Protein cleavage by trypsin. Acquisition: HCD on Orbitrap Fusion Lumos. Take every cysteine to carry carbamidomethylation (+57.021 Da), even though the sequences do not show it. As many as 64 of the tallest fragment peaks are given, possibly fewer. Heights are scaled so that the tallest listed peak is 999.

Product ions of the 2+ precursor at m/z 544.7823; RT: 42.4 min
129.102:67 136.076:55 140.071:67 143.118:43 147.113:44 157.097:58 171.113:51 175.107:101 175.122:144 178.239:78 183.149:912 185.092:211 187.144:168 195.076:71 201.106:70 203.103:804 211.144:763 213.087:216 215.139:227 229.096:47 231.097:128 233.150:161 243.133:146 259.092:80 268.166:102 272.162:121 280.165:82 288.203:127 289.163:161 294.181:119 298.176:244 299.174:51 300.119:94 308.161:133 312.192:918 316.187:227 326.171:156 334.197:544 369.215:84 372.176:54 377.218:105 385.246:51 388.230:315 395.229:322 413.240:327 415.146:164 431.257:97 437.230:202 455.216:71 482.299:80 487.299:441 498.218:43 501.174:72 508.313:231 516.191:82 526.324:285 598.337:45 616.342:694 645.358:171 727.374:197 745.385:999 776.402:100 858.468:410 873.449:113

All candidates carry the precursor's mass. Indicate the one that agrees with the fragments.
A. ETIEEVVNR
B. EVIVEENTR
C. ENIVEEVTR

Option A. Matched fragment ions of the b and y series: 7 for A, 1 for B and 1 for C.

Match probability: 99%
Peak assignments:
a2+ 203.10
b2-H2O+ 213.09
b2+ 231.10
y2+ 289.16
a3+ 316.19
b3-H2O+ 326.17
internal IEE 372.18
y3+ 388.23
b4-H2O+ 455.22
y4+ 487.30
y5-H2O+ 598.34
y5+ 616.34
y6-H2O+ 727.37
y6+ 745.39
y7+ 858.47
Probably co-isolated: ITPMVDGGGLK [z=2] - y1+ 147.11, b2+ 215.14, b3+ 312.19, y7+ 645.36, y8+ 776.40, y9+ 873.45